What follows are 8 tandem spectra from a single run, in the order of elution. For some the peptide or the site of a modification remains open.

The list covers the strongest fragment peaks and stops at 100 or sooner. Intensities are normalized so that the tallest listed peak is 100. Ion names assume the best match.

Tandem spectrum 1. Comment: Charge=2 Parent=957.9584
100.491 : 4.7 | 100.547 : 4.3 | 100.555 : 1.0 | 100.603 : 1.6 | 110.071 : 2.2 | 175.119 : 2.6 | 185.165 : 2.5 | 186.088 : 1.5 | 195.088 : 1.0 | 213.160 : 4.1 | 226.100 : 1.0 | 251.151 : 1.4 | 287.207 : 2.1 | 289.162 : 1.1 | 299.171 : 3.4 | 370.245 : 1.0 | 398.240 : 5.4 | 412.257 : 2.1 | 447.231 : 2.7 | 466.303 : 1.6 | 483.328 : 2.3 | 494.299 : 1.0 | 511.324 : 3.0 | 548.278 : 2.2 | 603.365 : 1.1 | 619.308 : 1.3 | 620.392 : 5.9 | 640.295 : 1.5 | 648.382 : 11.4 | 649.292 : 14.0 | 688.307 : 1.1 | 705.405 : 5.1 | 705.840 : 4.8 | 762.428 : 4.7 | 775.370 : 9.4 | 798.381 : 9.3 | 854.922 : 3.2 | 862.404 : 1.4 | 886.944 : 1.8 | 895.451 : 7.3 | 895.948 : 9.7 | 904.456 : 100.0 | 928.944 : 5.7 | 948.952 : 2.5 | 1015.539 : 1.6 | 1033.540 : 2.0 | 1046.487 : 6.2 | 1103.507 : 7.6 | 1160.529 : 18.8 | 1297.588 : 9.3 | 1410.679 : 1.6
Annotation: [(175.119, "y1"), (289.162, "y2"), (447.231, "y4"), (548.278, "y5"), (213.160, "b2"), (398.240, "b4"), (511.324, "b5"), (648.382, "b6"), (705.405, "b7"), (762.428, "b8"), (494.299, "b5-NH3"), (640.295, "b13-NH3^2"), (185.165, "a2"), (370.245, "a4"), (483.328, "a5"), (620.392, "a6"), (948.952, "p-H2O^2"), (110.071, "H immonium")]
Shortlist: {"VLGQLHGGP[Oxidation]SSC[Carbamidomethyl]SATGTNR": 0.45, "none of these": 0.55}

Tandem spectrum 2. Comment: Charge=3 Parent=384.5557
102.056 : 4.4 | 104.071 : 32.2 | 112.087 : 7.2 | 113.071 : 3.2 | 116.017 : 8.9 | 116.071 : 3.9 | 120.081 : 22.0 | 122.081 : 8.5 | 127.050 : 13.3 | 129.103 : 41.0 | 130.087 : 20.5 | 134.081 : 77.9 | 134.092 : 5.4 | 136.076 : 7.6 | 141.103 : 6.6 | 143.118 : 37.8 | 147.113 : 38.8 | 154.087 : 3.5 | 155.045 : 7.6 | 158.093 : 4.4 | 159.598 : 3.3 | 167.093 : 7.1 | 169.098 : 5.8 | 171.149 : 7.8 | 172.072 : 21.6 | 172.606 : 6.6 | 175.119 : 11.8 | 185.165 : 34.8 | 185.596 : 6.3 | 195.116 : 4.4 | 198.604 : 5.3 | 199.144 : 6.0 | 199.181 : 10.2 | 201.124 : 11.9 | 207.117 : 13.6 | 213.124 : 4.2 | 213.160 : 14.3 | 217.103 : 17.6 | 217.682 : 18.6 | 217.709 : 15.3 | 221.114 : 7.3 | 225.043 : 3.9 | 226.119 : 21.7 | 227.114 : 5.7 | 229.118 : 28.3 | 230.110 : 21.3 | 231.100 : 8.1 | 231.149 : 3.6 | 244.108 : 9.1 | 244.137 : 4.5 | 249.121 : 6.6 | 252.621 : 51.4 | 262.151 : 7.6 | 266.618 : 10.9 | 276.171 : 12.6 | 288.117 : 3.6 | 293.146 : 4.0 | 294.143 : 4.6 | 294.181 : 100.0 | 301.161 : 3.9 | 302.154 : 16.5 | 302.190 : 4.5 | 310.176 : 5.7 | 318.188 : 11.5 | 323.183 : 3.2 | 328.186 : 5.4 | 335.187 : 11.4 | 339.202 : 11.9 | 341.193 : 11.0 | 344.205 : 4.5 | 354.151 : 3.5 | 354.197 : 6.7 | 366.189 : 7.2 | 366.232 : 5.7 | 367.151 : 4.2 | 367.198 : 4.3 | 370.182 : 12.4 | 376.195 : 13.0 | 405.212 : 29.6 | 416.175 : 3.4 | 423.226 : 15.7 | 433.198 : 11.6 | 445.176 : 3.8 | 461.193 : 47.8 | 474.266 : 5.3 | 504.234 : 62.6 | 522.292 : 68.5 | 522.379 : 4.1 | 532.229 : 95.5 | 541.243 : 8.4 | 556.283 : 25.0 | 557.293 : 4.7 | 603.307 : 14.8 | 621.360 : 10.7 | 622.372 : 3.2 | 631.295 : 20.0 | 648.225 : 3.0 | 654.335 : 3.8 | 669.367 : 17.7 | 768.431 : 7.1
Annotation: [(147.113, "y1"), (341.193, "y2"), (556.283, "y4"), (669.367, "y5"), (335.187, "y5^2"), (768.431, "y6"), (172.072, "b2"), (129.103, "y1-H2O"), (130.087, "y1-NH3"), (323.183, "y2-H2O"), (155.045, "b2-NH3"), (367.198, "b4-NH3")]
Shortlist: {"GNVLVLSQH[Carbamidomethyl]K": 0.40, "none of these": 0.60}

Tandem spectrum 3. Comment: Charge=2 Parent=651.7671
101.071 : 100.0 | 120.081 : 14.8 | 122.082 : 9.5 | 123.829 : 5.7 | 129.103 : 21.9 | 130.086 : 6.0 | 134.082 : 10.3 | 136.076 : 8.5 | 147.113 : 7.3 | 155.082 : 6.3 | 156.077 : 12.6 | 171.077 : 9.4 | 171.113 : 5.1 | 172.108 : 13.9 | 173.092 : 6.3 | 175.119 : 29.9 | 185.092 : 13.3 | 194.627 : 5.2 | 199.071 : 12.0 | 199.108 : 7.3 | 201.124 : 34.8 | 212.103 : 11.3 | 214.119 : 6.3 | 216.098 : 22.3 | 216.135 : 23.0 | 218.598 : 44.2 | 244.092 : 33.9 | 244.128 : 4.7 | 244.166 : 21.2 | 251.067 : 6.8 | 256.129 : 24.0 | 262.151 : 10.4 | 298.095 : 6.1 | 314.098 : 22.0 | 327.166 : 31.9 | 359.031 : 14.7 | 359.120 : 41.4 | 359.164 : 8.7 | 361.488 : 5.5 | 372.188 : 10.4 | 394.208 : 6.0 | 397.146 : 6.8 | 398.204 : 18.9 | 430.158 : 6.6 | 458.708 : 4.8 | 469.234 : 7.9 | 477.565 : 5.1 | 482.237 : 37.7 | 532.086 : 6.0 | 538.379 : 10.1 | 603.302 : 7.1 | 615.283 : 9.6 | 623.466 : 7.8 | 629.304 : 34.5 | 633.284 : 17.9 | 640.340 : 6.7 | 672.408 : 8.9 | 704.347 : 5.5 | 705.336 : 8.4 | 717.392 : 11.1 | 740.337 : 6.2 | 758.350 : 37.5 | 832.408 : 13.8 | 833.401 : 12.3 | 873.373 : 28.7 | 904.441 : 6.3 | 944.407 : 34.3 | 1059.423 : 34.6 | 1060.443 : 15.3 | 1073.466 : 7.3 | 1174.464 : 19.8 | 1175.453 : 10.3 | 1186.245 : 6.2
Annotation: [(175.119, "y1"), (262.151, "y2"), (482.237, "y4"), (629.304, "y5"), (758.350, "y6"), (873.373, "y7"), (944.407, "y8"), (1059.423, "y9"), (1174.464, "y10"), (244.092, "b2"), (359.120, "b3"), (430.158, "b4"), (740.337, "y6-H2O"), (101.071, "a1"), (216.098, "a2"), (120.081, "F immonium"), (136.076, "Y immonium")]
Shortlist: {"[Carbamidomethyl]-ADDADEFGYSR": 0.85, "none of these": 0.15}
Chemical formula: C54H75N15O23; Source protein: Staphylococcal nuclease domain-containing protein 1 (SND1, Q7KZF4); Location: 900-910

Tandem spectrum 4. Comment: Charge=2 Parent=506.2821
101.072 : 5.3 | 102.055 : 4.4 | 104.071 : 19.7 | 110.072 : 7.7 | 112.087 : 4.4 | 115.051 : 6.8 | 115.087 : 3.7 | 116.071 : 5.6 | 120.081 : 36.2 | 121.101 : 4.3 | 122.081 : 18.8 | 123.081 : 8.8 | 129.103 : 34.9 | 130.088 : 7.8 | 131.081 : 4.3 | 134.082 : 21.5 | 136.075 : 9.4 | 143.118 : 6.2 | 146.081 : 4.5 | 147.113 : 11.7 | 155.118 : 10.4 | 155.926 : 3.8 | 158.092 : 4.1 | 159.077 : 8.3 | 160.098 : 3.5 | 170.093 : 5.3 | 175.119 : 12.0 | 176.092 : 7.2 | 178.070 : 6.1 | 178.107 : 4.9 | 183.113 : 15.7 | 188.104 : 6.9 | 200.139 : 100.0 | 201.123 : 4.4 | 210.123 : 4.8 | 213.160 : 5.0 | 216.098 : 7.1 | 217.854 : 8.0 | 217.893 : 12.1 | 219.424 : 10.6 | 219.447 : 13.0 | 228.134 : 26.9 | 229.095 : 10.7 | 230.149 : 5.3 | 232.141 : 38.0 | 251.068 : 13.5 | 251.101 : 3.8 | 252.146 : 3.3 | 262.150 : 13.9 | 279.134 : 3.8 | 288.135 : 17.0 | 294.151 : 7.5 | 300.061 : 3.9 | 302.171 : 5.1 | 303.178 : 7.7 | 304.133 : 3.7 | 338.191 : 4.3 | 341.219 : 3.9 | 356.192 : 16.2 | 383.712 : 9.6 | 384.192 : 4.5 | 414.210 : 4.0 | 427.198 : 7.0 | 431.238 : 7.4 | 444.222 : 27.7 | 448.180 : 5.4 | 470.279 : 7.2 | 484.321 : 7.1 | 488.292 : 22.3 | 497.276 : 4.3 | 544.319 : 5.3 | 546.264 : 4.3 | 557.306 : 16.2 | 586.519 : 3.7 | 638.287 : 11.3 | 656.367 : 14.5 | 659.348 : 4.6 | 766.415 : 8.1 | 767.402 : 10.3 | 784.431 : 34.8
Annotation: [(175.119, "y1"), (232.141, "y2"), (444.222, "y4"), (557.306, "y5"), (656.367, "y6"), (784.431, "y7"), (115.051, "b1"), (228.134, "b2"), (356.192, "b3"), (158.092, "y1-NH3"), (427.198, "y4-NH3"), (766.415, "y7-H2O"), (767.402, "y7-NH3"), (383.712, "y7-H2O^2"), (210.123, "b2-H2O"), (200.139, "a2"), (497.276, "p-H2O^2"), (341.219, "IQV internal"), (101.072, "Q immonium"), (112.087, "R-NH3 immonium")]
Shortlist: {"[Carbamidomethyl]-GIQVLPDGR": 0.85, "none of these": 0.15}
Chemical formula: C43H74N14O14; Source protein: CCR4-NOT transcription complex subunit 2 (CNOT2, Q9NZN8); Location: 334-342

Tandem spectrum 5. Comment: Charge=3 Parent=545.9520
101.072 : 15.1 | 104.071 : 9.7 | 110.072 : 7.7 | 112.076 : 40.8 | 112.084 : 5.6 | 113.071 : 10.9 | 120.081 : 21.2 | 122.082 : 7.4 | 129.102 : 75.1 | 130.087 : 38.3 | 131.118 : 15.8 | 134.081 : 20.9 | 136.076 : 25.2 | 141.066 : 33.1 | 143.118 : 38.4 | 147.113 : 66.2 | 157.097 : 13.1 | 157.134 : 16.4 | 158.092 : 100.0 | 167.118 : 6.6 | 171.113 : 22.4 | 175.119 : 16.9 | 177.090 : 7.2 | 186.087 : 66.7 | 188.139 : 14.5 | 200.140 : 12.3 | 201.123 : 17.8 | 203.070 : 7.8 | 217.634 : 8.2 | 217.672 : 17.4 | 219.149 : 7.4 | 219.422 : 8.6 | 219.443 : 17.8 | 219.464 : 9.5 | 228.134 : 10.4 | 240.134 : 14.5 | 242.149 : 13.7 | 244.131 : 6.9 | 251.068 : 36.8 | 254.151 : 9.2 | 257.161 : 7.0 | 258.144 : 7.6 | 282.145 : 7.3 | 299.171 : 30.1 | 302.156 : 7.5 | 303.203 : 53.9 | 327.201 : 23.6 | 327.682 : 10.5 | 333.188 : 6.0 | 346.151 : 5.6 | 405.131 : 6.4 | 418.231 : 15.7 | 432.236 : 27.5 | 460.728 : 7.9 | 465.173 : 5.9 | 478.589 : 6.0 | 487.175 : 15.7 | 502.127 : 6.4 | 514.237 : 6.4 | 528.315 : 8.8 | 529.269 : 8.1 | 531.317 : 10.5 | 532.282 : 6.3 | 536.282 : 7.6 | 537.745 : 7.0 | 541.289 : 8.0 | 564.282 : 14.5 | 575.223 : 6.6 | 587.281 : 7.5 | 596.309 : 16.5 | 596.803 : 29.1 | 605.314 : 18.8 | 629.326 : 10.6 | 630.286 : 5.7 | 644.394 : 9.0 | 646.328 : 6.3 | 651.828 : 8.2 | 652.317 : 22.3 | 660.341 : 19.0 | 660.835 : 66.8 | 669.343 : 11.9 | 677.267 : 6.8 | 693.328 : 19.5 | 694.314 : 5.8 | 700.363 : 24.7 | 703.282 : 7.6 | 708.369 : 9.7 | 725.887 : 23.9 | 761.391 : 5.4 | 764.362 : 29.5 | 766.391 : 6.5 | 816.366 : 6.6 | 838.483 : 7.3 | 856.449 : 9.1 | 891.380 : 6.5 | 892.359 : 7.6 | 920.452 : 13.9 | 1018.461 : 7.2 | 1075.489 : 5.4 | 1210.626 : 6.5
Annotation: [(147.113, "y1"), (303.203, "y3"), (418.231, "y4"), (531.317, "y5"), (644.394, "y6"), (838.483, "y7"), (541.289, "y9^2"), (605.314, "y10^2"), (669.343, "y11^2"), (725.887, "y12^2"), (186.087, "b2"), (299.171, "b3"), (129.102, "y1-H2O"), (130.087, "y1-NH3"), (532.282, "y9-H2O^2"), (596.309, "y10-H2O^2"), (596.803, "y10-NH3^2"), (660.341, "y11-H2O^2"), (660.835, "y11-NH3^2"), (282.145, "b3-NH3"), (158.092, "a2"), (536.282, "H[Carbamidomethyl]IID internal"), (101.072, "Q immonium"), (110.072, "H immonium")]
Shortlist: {"NALQQENH[Carbamidomethyl]IIDGVK": 0.70, "none of these": 0.30}

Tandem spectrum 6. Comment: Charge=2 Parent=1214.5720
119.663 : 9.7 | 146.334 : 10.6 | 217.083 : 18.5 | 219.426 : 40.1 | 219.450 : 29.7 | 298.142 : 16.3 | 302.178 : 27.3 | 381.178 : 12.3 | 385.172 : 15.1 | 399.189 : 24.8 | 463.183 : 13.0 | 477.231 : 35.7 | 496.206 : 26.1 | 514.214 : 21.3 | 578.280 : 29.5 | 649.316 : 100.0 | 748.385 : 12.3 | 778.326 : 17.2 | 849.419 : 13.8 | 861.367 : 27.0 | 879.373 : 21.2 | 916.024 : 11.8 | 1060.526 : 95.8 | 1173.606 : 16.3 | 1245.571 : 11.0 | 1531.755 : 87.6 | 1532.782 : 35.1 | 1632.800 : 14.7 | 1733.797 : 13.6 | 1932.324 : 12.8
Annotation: [(477.231, "y4"), (578.280, "y5"), (649.316, "y6"), (748.385, "y7"), (849.419, "y8"), (1060.526, "y10"), (1173.606, "y11"), (1531.755, "y15"), (1632.800, "y16"), (217.083, "b2"), (298.142, "b3-H2O"), (399.189, "b4-H2O"), (514.214, "b5-H2O"), (778.326, "b7-H2O"), (879.373, "b8-H2O")]
Shortlist: {"ESVTDYTTPSSSLPNTVATN[Deamidated]NTK": 0.50, "ESVTDYTTPSSSLPNTVATNN[Deamidated]TK": 0.40}
The peaks do not settle the modification site.
Source protein: Protein PRRC2C (PRRC2C, Q9Y520); Location: 2185-2207

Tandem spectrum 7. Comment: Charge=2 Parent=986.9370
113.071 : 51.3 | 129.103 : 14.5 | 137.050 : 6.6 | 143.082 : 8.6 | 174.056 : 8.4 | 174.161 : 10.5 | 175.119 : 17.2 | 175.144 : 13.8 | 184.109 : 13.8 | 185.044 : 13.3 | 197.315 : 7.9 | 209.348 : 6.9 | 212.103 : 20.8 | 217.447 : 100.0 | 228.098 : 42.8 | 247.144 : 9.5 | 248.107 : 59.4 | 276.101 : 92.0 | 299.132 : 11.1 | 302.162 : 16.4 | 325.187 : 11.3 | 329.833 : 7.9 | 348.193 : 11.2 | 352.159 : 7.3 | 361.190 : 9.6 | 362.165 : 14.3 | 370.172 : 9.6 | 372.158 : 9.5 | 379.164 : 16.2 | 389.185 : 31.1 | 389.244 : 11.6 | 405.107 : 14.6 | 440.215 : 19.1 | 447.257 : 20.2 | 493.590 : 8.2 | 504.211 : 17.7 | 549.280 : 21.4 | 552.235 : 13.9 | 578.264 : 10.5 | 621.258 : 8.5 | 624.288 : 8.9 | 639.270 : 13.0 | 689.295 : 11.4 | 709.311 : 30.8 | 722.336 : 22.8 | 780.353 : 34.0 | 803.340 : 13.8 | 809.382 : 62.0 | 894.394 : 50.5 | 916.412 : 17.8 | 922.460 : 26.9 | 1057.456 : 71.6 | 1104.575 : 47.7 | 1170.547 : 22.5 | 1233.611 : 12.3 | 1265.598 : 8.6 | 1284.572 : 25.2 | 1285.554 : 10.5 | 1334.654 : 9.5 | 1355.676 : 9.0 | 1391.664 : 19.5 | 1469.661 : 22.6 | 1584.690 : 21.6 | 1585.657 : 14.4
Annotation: [(175.119, "y1"), (389.244, "y3"), (549.280, "y4"), (709.311, "y5"), (780.353, "y6"), (894.394, "y7"), (1057.456, "y8"), (1170.547, "y9"), (1284.572, "y10"), (1469.661, "y12"), (1584.690, "y13"), (276.101, "b2"), (389.185, "b3"), (504.211, "b4"), (689.295, "b6"), (803.340, "b7"), (916.412, "b8"), (212.103, "b2-CH4SO"), (325.187, "b3-CH4SO"), (440.215, "b4-CH4SO"), (248.107, "a2"), (361.190, "a3")]
Shortlist: {"[Carbamidomethyl]-M[Oxidation]ALDGQNIYNAC[Carbamidomethyl]C[Carbamidomethyl]TLR": 0.65, "none of these": 0.35}

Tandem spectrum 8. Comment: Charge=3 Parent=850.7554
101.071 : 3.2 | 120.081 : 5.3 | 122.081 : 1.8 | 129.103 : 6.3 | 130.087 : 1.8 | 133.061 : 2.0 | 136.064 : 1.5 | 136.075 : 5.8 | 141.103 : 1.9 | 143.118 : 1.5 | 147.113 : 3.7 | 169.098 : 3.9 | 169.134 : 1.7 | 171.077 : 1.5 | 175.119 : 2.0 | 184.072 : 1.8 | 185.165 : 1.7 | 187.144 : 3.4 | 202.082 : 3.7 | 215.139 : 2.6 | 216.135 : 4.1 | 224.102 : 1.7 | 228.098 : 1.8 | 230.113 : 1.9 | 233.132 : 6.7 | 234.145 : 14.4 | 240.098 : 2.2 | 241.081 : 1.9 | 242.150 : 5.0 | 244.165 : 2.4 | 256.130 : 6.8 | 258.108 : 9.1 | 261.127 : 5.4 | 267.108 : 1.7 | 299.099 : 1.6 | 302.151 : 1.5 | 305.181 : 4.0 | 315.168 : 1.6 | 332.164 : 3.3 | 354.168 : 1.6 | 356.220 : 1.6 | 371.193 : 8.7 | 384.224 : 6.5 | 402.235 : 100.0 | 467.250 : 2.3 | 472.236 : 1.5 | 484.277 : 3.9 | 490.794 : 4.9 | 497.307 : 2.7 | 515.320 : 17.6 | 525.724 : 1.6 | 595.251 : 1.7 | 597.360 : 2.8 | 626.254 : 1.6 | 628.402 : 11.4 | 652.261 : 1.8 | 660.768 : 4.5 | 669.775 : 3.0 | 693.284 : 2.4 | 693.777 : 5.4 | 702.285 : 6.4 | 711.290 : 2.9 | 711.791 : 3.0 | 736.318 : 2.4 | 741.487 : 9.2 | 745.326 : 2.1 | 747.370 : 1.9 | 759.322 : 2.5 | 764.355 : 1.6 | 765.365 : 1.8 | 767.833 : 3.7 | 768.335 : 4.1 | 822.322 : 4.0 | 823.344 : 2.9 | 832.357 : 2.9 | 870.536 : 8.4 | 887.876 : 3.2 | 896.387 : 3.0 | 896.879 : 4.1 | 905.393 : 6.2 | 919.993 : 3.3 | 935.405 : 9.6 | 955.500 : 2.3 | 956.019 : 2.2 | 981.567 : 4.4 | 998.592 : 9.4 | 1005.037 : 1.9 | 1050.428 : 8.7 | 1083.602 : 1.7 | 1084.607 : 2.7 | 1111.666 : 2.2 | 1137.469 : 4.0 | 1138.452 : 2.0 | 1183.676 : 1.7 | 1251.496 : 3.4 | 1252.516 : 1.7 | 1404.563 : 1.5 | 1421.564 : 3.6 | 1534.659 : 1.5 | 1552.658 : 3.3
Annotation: [(147.113, "y1"), (234.145, "y2"), (305.181, "y3"), (402.235, "y4"), (515.320, "y5"), (628.402, "y6"), (741.487, "y7"), (870.536, "y8"), (998.592, "y9"), (1111.666, "y10"), (822.322, "b8"), (935.405, "b9"), (1050.428, "b10"), (525.724, "b10^2"), (1137.469, "b11"), (1251.496, "b12"), (626.254, "b12^2"), (669.775, "b13^2"), (1552.658, "b15"), (905.393, "b17^2"), (129.103, "y1-H2O"), (130.087, "y1-NH3"), (216.135, "y2-H2O"), (384.224, "y4-H2O"), (497.307, "y5-H2O"), (981.567, "y9-NH3"), (490.794, "y9-H2O^2"), (660.768, "b13-H2O^2"), (1421.564, "b14-H2O"), (711.290, "b14-H2O^2"), (711.791, "b14-NH3^2"), (1534.659, "b15-H2O"), (767.833, "b15-H2O^2"), (768.335, "b15-NH3^2"), (832.357, "b16-NH3^2"), (896.387, "b17-H2O^2"), (896.879, "b17-NH3^2"), (141.103, "PA-CO internal"), (169.098, "PA internal"), (184.072, "SN-H2O internal"), (187.144, "TI-CO internal"), (202.082, "SN internal"), (215.139, "TI internal"), (230.113, "QE-CO internal"), (240.098, "QE-H2O internal"), (242.150, "IQ internal"), (256.130, "PAS internal"), (258.108, "QE internal"), (302.151, "PGF internal"), (356.220, "EIL internal"), (371.193, "IQE internal"), (484.277, "IQEI internal"), (101.071, "Q immonium"), (120.081, "F immonium")]
Shortlist: {"NGPGFHN[Ammonia-loss]DIDSNSTIQEILIPASK": 0.35, "N[Ammonia-loss]GPGFHNDIDSNSTIQEILIPASK": 0.35, "none of these": 0.30}
The peaks do not settle the modification site.

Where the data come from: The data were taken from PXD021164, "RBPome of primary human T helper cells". The origin of the sample is Homo sapiens. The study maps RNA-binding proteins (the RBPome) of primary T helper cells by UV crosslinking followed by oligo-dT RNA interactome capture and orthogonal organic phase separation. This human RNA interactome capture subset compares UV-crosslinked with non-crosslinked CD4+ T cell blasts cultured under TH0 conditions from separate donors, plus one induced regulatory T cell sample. The sample: material: induced regulatory CD4+ T cells; treatment: UV crosslinking; extract: oligo-dT RNA interactome capture eluate, RNase treated. Digestion: trypsin. Peptides were fragmented with HCD and the spectra were recorded on Q Exactive HF.